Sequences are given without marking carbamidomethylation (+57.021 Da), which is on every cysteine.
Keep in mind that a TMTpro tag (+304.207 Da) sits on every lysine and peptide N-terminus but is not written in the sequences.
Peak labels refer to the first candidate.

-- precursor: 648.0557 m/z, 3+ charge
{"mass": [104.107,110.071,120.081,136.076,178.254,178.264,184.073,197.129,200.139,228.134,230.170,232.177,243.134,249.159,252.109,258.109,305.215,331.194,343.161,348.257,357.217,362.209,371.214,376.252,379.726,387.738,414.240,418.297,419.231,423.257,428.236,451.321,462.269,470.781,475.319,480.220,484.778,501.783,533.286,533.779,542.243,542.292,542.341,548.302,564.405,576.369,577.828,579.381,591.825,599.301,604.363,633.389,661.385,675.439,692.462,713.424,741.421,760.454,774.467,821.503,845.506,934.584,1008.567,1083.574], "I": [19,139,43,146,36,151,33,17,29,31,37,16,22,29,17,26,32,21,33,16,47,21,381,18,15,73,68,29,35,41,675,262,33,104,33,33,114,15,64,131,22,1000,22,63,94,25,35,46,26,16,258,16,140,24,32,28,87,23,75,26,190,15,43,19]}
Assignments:
ion	m/z
y1+ +K	451.321
y2+ +I	564.405
y3+ +Q	692.462
y4+ +E	821.503
y5+ +L	934.584
b2+ +QD	548.302
b3+ +L	661.385
b4+ +L	774.467
b5+ +A	845.506
b6+ +Y	1008.567
y3-NH3+	675.439
a3+	633.389
imm. Y	136.076
tag ion	305.215
Peptide call: QDLLAYLEQIK (secure)
Error: +1.1 ppm | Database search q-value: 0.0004 | Protein match: Catenin alpha-3 (Ctnna3, Q65CL1) | Species: Mus musculus | Measured neutral mass: 1941.145 Da | Order not fixed by the main ion series: Q1-D2

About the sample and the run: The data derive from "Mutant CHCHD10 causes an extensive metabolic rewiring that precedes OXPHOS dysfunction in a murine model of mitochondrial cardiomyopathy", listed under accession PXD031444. The biological source of the sample is Mus musculus. Sample conditions: material: heart. Digestion was done with trypsin. Fragmentation by HCD; spectra measured on Orbitrap Fusion Lumos.